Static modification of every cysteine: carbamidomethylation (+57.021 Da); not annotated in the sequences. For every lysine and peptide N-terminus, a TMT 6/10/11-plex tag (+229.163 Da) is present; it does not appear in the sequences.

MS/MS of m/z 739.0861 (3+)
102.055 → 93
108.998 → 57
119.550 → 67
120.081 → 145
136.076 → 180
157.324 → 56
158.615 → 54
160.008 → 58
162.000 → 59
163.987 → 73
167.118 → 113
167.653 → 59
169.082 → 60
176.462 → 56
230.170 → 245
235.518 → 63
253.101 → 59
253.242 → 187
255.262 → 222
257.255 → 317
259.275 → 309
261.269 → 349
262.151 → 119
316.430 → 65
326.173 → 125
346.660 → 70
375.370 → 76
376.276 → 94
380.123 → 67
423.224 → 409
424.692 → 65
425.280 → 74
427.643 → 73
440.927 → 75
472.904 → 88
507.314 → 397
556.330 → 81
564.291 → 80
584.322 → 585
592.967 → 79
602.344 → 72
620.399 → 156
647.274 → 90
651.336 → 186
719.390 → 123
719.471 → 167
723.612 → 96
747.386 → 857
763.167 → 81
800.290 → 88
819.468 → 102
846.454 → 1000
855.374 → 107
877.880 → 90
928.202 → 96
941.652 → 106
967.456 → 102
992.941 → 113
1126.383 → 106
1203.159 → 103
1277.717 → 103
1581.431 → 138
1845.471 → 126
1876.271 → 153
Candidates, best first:
1) GPAEYVPPVEVEVIMK, probable
Modifications: only the fixed ones
Chemical formula: C97[13C]8H169N19[15N]2O28S
Theoretical neutral mass: 2214.2376 Da
Precursor mass error: -0.5 ppm
Precursor neutral mass: 2214.236 Da
Annotated peaks:
102.055 → 93 immonium E
108.998 → 57 none
119.550 → 67 none
120.081 → 145 none
136.076 → 180 immonium Y
157.324 → 56 none
158.615 → 54 none
160.008 → 58 none
162.000 → 59 none
163.987 → 73 none
167.118 → 113 none
167.653 → 59 none
169.082 → 60 none
176.462 → 56 none
230.170 → 245 whole tag
235.518 → 63 none
253.101 → 59 none
253.242 → 187 none
255.262 → 222 none
257.255 → 317 none
259.275 → 309 none
261.269 → 349 none
262.151 → 119 none
316.430 → 65 none
326.173 → 125 internal PVE
346.660 → 70 none
375.370 → 76 none
376.276 → 94 y(1)
380.123 → 67 none
423.224 → 409 internal PPVE
424.692 → 65 none
425.280 → 74 none
427.643 → 73 none
440.927 → 75 none
472.904 → 88 none
507.314 → 397 y(2)
556.330 → 81 a(4)
564.291 → 80 none
584.322 → 585 b(4)
592.967 → 79 none
602.344 → 72 none
620.399 → 156 y(3)
647.274 → 90 none
651.336 → 186 internal PPVEVE
719.390 → 123 a(5)
719.471 → 167 y(4)
723.612 → 96 none
747.386 → 857 b(5)
763.167 → 81 none
800.290 → 88 none
819.468 → 102 none
846.454 → 1000 b(6)
855.374 → 107 none
877.880 → 90 none
928.202 → 96 none
941.652 → 106 none
967.456 → 102 none
992.941 → 113 none
1126.383 → 106 none
1203.159 → 103 none
1277.717 → 103 none
1581.431 → 138 none
1845.471 → 126 none
1876.271 → 153 none

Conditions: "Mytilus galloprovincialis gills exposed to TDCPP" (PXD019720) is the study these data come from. Sample organism: Mytilus galloprovincialis. The proteins were cleaved with trypsin. MS/MS acquired on LTQ Orbitrap Elite.